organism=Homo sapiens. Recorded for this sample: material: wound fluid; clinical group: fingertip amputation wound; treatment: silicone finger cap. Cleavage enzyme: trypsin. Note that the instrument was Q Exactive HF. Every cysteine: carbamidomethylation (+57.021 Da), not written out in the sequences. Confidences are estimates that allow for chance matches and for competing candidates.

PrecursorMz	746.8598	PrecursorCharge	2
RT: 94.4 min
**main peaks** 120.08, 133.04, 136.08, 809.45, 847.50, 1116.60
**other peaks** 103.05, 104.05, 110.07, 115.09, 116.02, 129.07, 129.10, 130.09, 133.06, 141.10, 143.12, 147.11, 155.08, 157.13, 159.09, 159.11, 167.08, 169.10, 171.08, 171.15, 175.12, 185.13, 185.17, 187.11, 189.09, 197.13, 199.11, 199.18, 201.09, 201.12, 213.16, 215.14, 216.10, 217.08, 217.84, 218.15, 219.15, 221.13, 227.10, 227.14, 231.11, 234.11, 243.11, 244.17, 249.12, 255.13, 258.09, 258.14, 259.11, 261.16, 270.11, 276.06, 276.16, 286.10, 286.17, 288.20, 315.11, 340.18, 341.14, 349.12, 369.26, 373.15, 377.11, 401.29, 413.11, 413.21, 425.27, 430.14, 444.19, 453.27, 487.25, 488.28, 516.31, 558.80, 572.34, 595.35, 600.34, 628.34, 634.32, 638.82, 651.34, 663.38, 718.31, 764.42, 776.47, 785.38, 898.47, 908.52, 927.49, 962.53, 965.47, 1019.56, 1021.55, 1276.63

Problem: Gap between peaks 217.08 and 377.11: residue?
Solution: Observed 160.03, residue mass 160.03, matched to cysteine (C) with carbamidomethylation.

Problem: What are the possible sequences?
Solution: TDCPGDALFDLLR
Estimated confidence: near certain

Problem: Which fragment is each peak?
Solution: Imm-F 120.08, Imm-C(cam) 133.04, y1 175.12, a2 189.09, b2 217.08, int(PGD) 270.11, y2 288.20, int(CPG) 315.11, int(PGDA) 341.14, a3 349.12, b3 377.11, y3 401.29, int(DCPG) 430.14, y4 516.31, y10^2 558.80, y11^2 638.82, y5 663.38, y6 776.47, y7 847.50, y8 962.53, y9 1019.56, y10 1116.60, y11 1276.63

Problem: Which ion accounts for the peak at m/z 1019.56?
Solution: m/z 1019.56: y9, the last 9 residues (GDALFDLLR), charge 1+.